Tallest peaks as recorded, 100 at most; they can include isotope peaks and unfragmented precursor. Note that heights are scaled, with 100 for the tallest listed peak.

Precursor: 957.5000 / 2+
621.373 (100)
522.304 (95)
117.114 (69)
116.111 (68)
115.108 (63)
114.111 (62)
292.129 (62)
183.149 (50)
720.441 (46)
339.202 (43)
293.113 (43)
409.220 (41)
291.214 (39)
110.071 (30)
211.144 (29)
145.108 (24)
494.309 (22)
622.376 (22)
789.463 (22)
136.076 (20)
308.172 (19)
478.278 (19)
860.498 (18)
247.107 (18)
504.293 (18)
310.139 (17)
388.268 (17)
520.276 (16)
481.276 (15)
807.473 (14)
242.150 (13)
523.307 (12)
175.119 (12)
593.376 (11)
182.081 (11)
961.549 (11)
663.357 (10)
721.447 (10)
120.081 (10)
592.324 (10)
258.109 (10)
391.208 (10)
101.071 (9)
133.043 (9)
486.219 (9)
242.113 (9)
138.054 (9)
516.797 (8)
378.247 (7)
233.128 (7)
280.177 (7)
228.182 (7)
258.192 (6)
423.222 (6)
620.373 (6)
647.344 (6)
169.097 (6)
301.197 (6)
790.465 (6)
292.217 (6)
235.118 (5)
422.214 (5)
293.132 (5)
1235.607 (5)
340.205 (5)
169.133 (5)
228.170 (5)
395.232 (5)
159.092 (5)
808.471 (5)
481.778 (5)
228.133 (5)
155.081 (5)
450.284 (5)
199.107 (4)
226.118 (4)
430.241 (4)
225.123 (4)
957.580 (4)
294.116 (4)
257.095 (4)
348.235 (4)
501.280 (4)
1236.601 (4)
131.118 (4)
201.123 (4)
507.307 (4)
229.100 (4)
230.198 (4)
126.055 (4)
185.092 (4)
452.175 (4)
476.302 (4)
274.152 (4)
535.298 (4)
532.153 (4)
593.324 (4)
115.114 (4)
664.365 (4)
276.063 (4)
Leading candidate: (itraq4)-YTIVVSATASDAAPLQY
Confidence: 0.99
Molecular formula: C84[13C]3H136N19[15N]O28; Precursor error: -2.6 ppm; Explained intensity: 73%; Backbone bonds with an ion: 10 of 16; Protein: ATP synthase F(1) complex subunit alpha, mitochondrial (Atp5f1a, Q03265); Taxon: Mus musculus; Order taken from the database: A7-A13
Peak annotations: 182.081 = y1, 310.139 = y2, 423.222 = y3, 520.276 = y4, 308.172 = b1, 409.220 = b2, 522.304 = b3, 621.373 = b4, 720.441 = b5, 807.473 = b6, 292.129 = y2-H2O, 293.113 = y2-NH3, 391.208 = b2-H2O, 504.293 = b3-H2O, 789.463 = b6-H2O, 860.498 = b7-H2O, 961.549 = b8-H2O, 280.177 = a1, 494.309 = a3, 593.376 = a4, 169.097 = AP internal, 183.149 = PL-CO internal, 211.144 = PL internal, 242.150 = LQ internal, 258.109 = DAA internal, 339.202 = PLQ internal, 101.071 = Q immonium, 136.076 = Y immonium, 145.108 = cleaved tag, 114.111 = tag reporter, 115.108 = tag reporter, 115.114 = tag reporter, 116.111 = tag reporter, 117.114 = tag reporter, 293.132 = y2-H2O M+1, 294.116 = y2-NH3 M+1, 340.205 = PLQ internal M+1, 523.307 = b3 M+1, 622.376 = b4 M+1, 721.447 = b5 M+1, 790.465 = b6-H2O M+1, 808.471 = b6 M+1

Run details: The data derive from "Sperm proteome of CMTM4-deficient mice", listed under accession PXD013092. The sample under study is from Mus musculus. Sample details: material: sperm; itraq mix: Cmtm4 knockout and wild type. Proteins were digested with trypsin. Spectra from Q Exactive.